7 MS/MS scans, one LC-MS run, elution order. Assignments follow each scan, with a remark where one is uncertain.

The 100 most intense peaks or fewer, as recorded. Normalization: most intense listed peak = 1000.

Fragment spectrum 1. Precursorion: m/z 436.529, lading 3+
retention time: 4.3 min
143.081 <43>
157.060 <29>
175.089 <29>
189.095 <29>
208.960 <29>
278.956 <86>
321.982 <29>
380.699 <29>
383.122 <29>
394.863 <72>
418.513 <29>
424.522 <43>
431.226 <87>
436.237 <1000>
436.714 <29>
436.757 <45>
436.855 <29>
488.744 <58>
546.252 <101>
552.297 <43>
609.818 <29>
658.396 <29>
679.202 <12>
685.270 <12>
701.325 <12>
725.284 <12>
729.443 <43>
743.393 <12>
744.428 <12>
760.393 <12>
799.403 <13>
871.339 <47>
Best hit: ESDDTDDNIKR
Chance of being right: 0.90
Lower-ranked matches: none in contention
Intensity explained: 14%
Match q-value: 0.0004
Precursor neutral mass: 1306.565 Da
Fragment matches: 760.393 [y6], 380.699 [y6(2+)], 431.226 [y7(2+)], 488.744 [y8(2+)], 546.252 [y9(2+)]

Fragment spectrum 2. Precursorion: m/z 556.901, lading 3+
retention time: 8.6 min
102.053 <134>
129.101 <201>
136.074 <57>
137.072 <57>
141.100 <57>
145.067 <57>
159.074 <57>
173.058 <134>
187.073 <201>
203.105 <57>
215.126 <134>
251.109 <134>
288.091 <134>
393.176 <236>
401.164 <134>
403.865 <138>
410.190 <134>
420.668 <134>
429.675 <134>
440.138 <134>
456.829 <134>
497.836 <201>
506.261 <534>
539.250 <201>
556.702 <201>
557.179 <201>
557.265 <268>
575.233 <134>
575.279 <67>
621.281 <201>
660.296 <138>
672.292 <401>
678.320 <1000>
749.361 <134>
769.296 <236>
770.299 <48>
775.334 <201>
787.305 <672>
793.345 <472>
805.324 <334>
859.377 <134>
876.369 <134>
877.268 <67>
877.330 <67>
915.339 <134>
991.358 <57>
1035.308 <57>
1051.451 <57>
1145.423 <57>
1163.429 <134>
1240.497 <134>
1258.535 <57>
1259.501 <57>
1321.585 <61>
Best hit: ETKESDDADGDIKMD
Chance of being right: 0.90
Lower-ranked matches: none in contention
Intensity explained: 54%
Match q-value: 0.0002
Precursor neutral mass: 1667.681 Da
Fragment matches: 393.176 [y3], 506.261 [y4], 621.281 [y5], 678.320 [y6], 793.345 [y7], 805.324 [b7], 876.369 [b8], 1163.429 [b11], 660.296 [y6-H2O], 775.334 [y7-H2O], 672.292 [b6-H2O], 787.305 [b7-H2O], 429.675 [b8-H2O(2+)], 1145.423 [b11-H2O], 1259.501 [b12-NH3], 203.105 [a2], 187.073 [internal-DA], 401.164 [internal-DGDI]

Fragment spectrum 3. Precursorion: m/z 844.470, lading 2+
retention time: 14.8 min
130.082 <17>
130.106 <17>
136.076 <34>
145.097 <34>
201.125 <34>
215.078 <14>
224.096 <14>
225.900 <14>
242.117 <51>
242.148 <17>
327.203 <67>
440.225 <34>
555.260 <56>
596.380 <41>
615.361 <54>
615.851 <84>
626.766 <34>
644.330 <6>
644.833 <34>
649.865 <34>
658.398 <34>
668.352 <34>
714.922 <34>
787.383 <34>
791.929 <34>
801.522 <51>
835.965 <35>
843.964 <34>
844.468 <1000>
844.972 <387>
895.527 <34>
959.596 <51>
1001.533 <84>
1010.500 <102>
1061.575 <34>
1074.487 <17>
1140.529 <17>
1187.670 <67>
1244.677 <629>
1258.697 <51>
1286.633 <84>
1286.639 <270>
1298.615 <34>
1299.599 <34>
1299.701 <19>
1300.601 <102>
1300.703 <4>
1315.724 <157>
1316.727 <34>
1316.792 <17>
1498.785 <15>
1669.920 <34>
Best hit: ATSIGANNSAAQTLLKK
Chance of being right: 0.90
Lower-ranked matches: none in contention
Intensity explained: 47%
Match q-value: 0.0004
Precursor neutral mass: 1686.925 Da
Fragment matches: 801.522 [y7], 959.596 [y9], 1187.670 [y11], 1258.697 [y12], 1315.724 [y13], 714.922 [y14(2+)], 649.865 [y13-NH3(2+)], 242.117 [b3-H2O], 145.097 [a2], 835.965 [p-NH3(2+)], 844.468 [p(2+)], 242.148 [internal-IGA], 844.972 [p(2+) isotope], 1316.727 [y13 isotope]

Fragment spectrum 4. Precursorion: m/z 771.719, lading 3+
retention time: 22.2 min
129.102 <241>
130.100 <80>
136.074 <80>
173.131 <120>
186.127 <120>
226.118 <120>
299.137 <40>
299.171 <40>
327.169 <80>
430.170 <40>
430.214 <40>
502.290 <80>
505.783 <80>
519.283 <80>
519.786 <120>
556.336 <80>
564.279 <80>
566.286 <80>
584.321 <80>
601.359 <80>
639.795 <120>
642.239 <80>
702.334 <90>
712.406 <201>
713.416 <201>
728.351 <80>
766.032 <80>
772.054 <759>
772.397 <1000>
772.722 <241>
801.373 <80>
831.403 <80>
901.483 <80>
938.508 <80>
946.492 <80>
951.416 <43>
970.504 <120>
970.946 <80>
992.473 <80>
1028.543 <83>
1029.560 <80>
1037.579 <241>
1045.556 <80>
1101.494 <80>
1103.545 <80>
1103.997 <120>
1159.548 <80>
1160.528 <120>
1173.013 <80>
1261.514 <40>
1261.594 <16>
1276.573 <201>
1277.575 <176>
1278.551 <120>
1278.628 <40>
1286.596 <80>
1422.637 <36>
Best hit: ERQGLKPEVPGYEEYYDKL
Chance of being right: 0.60
Lower-ranked matches: none in contention
Precursor neutral mass: 2312.135 Da
Fragment matches: 1276.573 [y10], 801.373 [y13(2+)], 584.321 [b5], 712.406 [b6], 938.508 [b8], 1037.579 [b9], 519.283 [b9(2+)], 766.032 [p-NH3(3+)], 299.171 [internal-QGL], 136.074 [imm Y], 1277.575 [y10 isotope]

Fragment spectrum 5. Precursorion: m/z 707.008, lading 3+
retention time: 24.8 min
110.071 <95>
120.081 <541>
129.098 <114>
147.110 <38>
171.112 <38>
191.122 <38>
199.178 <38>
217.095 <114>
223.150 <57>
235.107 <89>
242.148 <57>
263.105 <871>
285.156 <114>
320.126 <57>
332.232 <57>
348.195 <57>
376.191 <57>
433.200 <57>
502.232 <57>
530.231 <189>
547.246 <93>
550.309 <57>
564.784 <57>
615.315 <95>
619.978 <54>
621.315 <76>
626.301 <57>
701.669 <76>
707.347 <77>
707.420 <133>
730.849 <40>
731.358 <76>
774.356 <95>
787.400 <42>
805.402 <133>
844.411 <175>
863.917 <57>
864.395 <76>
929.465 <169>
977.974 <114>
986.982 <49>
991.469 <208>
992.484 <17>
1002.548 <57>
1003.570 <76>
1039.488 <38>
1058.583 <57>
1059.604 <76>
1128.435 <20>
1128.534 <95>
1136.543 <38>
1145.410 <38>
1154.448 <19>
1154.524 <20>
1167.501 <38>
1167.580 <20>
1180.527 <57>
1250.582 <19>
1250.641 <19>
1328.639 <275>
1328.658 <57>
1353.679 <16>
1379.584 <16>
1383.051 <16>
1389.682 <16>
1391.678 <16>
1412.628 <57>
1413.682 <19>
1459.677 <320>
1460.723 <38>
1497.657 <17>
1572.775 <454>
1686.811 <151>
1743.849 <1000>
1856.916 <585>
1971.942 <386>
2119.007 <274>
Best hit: FDLGNLMSLHGEGASEEKGK
Chance of being right: 0.99
Lower-ranked matches: none in contention
Intensity explained: 73%
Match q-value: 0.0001
Precursor neutral mass: 2118.002 Da
Fragment matches: 147.110 [y1], 332.232 [y3], 805.402 [y8], 991.469 [y10], 621.315 [y12(2+)], 1328.639 [y13], 1459.677 [y14], 1572.775 [y15], 1686.811 [y16], 1743.849 [y17], 1856.916 [y18], 1971.942 [y19], 263.105 [b2], 376.191 [b3], 433.200 [b4], 547.246 [b5], 1128.534 [b10], 564.784 [b10(2+)], 731.358 [y7-NH3], 787.400 [y8-H2O], 863.917 [y17-NH3(2+)], 977.974 [y19-NH3(2+)], 530.231 [b5-NH3], 774.356 [b7-NH3], 1167.580 [b11-H2O], 235.107 [a2], 348.195 [a3], 2119.007 [p], 171.112 [internal-LG], 285.156 [internal-LGN], 110.071 [imm H], 120.081 [imm F]

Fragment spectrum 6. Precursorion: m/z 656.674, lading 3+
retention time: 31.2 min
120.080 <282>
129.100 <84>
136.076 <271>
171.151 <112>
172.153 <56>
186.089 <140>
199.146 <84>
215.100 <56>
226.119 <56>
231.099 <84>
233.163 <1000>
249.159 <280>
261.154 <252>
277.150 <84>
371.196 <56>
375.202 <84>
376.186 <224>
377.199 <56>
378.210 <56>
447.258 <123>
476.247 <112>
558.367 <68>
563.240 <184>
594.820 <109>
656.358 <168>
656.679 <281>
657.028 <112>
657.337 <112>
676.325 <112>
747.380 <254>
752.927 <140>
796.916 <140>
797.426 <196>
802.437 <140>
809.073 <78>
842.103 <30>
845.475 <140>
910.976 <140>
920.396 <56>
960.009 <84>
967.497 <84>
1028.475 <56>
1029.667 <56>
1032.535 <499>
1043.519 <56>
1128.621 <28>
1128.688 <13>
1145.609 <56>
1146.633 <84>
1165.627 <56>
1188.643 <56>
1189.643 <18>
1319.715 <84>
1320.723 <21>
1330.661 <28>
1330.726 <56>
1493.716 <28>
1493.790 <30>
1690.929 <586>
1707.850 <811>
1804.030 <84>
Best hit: FIDVYNAIEDIKANTNK
Chance of being right: 0.90
Lower-ranked matches: none in contention
Intensity explained: 48%
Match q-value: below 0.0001
Precursor neutral mass: 1967.000 Da
Fragment matches: 261.154 [y2], 476.247 [y4], 1032.535 [y9], 1145.609 [y10], 747.380 [y13(2+)], 796.916 [y14(2+)], 910.976 [y16(2+)], 376.186 [b3], 1707.850 [b15], 233.163 [a2], 186.089 [internal-NA], 215.100 [internal-DV], 120.080 [imm F], 136.076 [imm Y]

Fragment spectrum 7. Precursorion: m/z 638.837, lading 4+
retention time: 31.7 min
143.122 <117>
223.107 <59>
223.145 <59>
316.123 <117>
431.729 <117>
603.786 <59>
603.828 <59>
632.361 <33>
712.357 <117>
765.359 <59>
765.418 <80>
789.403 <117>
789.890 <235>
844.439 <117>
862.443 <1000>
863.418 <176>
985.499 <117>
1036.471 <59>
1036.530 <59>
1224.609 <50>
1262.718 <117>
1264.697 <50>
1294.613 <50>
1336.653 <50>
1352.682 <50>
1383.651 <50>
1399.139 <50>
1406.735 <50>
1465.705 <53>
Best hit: KNPPHDSLFILGSNGLPEINFSR
Chance of being right: 0.60
Lower-ranked matches: none in contention
Precursor neutral mass: 2551.319 Da
Fragment matches: 862.443 [y7], 431.729 [y7(2+)], 1036.530 [b9], 1406.735 [b13], 789.403 [b15(2+)], 844.439 [y7-H2O], 316.123 [internal-GSNG]

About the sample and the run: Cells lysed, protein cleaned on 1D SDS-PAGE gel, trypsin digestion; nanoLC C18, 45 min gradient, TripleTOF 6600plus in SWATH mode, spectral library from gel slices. Experimental condition: organism: Schwanniomyces etchellsii; strain: CECT 11406; material: yeast cells. Enzyme used for proteolysis: trypsin. These spectra were measured on TripleTOF 6600+.